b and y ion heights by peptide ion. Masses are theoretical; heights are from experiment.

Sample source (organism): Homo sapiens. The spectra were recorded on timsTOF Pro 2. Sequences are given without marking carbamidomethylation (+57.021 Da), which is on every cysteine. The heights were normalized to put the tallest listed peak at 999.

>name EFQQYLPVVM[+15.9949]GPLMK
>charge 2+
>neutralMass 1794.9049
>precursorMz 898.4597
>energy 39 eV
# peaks
(391.237, 554) y3
(405.177, 293) b3
(488.290, 543) y4
(533.235, 532) b4
(545.312, 119) y5
(692.347, 456) y6
(696.299, 640) b5
(791.415, 478) y7
(809.383, 999) b6
(890.484, 586) y8
(906.436, 923) b7
(987.537, 500) y9
(1005.504, 434) b8
(1100.621, 543) y10
(1104.572, 521) b9
(1263.684, 130) y11

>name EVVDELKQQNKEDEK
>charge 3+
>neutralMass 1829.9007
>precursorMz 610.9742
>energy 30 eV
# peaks
(229.118, 610) b2
(276.155, 610) y2
(391.182, 406) y3
(445.714, 282) y7^2
(509.744, 542) y8^2
(520.225, 141) y4
(535.280, 469) b9^2
(572.256, 327) b5
(573.791, 502) y9^2
(630.333, 293) y10^2
(648.320, 220) y5
(656.349, 209) b11^2
(694.854, 497) y11^2
(752.368, 999) y12^2
(762.363, 248) y6
(778.384, 542) b13^2
(801.902, 655) y13^2
(851.436, 378) y14^2
(890.421, 265) y7
(941.494, 260) b8
(1018.480, 130) y8
(1259.659, 277) y10

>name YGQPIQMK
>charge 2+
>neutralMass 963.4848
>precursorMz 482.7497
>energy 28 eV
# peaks
(221.092, 331) b2
(278.153, 277) y2
(349.151, 319) b3
(406.212, 457) y3
(519.296, 277) y4
(616.349, 999) y5
(687.346, 223) b6
(744.407, 343) y6
(801.429, 939) y7
(818.387, 283) b7

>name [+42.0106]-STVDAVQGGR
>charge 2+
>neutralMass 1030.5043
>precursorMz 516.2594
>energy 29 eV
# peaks
(231.098, 204) b2
(330.166, 147) b3
(516.289, 225) y5
(615.298, 153) b6
(702.353, 999) y7
(801.421, 820) y8
(902.469, 200) y9

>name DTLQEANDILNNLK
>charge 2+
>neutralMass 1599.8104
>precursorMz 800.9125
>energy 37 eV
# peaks
(217.082, 538) b2
(330.166, 549) b3
(374.240, 560) y3
(458.225, 999) b4
(488.283, 779) y4
(587.267, 593) b5
(601.367, 724) y5
(658.304, 252) b6
(714.451, 450) y6
(772.347, 241) b7
(829.478, 384) y7
(887.374, 274) b8
(943.521, 538) y8
(1000.458, 560) b9
(1014.558, 307) y9
(1113.542, 516) b10
(1143.600, 823) y10
(1271.659, 263) y11
(1341.628, 450) b12
(1384.743, 505) y12

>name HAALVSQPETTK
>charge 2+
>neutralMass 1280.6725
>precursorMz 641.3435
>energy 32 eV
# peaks
(209.103, 223) b2
(248.160, 195) y2
(280.140, 186) b3
(349.208, 397) y3
(393.224, 549) b4
(478.251, 223) y4
(492.293, 298) b5
(575.304, 549) y5
(579.325, 382) b6
(703.362, 211) y6
(707.383, 623) b7
(790.394, 999) y7
(804.436, 152) b8
(889.463, 763) y8
(933.479, 121) b9
(1002.547, 670) y9
(1034.526, 164) b10
(1073.584, 744) y10
(1135.574, 168) b11
(1144.621, 298) y11

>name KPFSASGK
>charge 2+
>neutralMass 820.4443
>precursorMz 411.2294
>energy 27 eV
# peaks
(373.223, 146) b3
(460.255, 59) b4
(531.293, 146) b5
(618.325, 164) b6
(675.346, 999) b7
(693.357, 205) y7

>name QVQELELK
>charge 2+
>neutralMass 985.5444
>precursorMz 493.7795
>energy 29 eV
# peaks
(228.134, 183) b2
(260.197, 191) y2
(356.193, 125) b3
(389.239, 258) y3
(485.235, 199) b4
(502.324, 250) y4
(598.320, 273) b5
(631.366, 999) y5
(759.425, 823) y6
(840.446, 211) b7
(858.493, 148) y7

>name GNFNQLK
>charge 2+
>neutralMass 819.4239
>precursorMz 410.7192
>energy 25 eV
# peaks
(260.197, 341) y2
(319.140, 274) b3
(502.298, 180) y4
(561.242, 153) b5
(649.367, 999) y5
(674.326, 204) b6
(763.410, 325) y6

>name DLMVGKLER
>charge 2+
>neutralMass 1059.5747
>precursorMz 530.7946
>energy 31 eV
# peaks
(229.118, 222) b2
(304.162, 168) y2
(360.159, 234) b3
(417.246, 85) y3
(459.227, 168) b4
(516.249, 117) b5
(545.341, 107) y4
(602.362, 809) y5
(701.430, 999) y6
(757.428, 98) b7
(832.471, 360) y7
(886.470, 102) b8

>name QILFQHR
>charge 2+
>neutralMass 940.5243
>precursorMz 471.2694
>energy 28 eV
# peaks
(242.150, 208) b2
(312.178, 219) y2
(355.234, 219) b3
(440.236, 575) y3
(587.305, 492) y4
(630.361, 270) b5
(700.389, 999) y5
(767.420, 74) b6
(813.473, 130) y6

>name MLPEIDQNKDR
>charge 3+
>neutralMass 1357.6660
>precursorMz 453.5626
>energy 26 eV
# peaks
(290.146, 218) y2
(418.241, 228) y3
(444.730, 307) y7^2
(509.252, 340) y8^2
(532.284, 247) y4
(557.778, 999) y9^2
(584.311, 73) b5
(614.320, 155) y10^2
(660.342, 277) y5
(775.369, 218) y6
(888.453, 152) y7
(941.440, 92) b8
(1017.496, 158) y8